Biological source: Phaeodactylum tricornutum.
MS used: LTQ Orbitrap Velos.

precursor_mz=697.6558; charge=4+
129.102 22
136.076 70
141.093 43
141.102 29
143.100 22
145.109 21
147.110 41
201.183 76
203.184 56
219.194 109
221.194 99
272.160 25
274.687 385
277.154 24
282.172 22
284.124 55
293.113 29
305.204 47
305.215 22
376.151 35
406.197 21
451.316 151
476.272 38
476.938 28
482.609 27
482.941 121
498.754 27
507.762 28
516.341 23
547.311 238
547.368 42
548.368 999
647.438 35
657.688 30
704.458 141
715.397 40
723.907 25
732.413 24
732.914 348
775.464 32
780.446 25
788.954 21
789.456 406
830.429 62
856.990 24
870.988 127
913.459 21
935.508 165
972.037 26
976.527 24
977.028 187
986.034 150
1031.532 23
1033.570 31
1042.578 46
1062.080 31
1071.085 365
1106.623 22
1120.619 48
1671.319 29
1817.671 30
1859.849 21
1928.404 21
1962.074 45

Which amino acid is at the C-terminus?
Lysine [K].

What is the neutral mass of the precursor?
The value is 2786.594 Da, the product of (m/z − 1.00728) and 4.

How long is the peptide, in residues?
It has 19 residues.

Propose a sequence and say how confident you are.
[iTRAQ8plex]-GGGAPADTTK[iTRAQ8plex]LYETLGVPK[iTRAQ8plex] - very high

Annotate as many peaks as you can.
immonium Y	136.076
internal TLG	272.160
y(2)(2+)	274.687
internal LY	277.154
internal PAD	284.124
internal YE	293.113
cleaved tag	305.215
internal LYE	406.197
y(1)	451.316
b(3)	476.272
b(4)	547.311
y(2)	548.368
y(3)	647.438
y(4)	704.458
b(6)	715.397
b(10)-H2O(2+)	723.907
b(10)(2+)	732.914
b(11)-H2O(2+)	780.446
b(11)(2+)	789.456
b(7)	830.429
b(12)(2+)	870.988
b(8)-H2O	913.459
b(13)(2+)	935.508
b(14)-H2O(2+)	977.028
b(14)(2+)	986.034
b(15)-H2O(2+)	1033.570
b(15)(2+)	1042.578
b(16)-H2O(2+)	1062.080
b(16)(2+)	1071.085
b(17)(2+)	1120.619